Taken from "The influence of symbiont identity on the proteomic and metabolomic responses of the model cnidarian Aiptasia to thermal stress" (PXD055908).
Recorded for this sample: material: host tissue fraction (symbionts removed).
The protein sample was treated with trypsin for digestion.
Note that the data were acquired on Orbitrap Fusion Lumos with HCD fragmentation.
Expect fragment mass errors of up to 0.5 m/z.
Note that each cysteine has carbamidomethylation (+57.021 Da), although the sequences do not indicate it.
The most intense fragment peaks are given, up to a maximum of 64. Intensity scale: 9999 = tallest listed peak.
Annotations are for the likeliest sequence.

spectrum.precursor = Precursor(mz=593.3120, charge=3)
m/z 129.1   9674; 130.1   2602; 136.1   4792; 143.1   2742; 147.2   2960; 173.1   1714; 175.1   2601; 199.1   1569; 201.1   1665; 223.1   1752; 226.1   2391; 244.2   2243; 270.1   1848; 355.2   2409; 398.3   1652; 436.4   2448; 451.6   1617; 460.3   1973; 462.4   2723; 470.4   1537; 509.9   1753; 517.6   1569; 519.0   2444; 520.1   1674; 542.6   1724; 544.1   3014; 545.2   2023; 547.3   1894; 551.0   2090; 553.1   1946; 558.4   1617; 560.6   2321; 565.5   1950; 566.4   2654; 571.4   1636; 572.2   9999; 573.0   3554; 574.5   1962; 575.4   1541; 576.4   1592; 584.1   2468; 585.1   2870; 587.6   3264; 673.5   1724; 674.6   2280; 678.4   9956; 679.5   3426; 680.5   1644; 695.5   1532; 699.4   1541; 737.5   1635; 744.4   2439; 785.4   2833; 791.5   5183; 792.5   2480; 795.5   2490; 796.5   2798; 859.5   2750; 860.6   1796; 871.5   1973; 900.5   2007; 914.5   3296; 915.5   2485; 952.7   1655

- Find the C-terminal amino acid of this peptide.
  Arginine, written R.

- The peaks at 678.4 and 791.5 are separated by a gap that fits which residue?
  The gap is 113.1, which matches leucine or isoleucine (L/I), residue mass 113.1.

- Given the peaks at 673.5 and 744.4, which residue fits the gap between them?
  Observed 70.9, residue mass 71.0, matched to alanine (A).

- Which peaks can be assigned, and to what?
  175.1 y(1) +R; 462.4 y(4) +SLS; 678.4 y(6) +SE; 791.5 y(7) +L; 460.3 y(8) 2+ +K; 398.3 b(3) +RLQ; 673.5 b(5) +M(ox)Q; 744.4 b(6) +A; 859.5 b(7) +D; 551.0 b(9) 2+ +KL; 244.2 y(2)-H2O; 129.1 a(1); 587.6 p-H2O 3+; 679.5 y(6) M+1; 792.5 y(7) M+1; 860.6 b(7) M+1

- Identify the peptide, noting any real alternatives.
  RLQM(ox)QADKLSESLSR (prob. 0.99)

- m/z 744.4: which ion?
  m/z 744.4 is b(6): the first 6 residues (RLQMQA), charge 1+.

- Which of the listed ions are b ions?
  b3, b5, b6, b7 and b9.

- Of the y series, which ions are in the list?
  y1, y4, y6, y7 and y8.

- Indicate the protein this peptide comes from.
  Tropomyosin (A0A913X382), residues 206 to 220.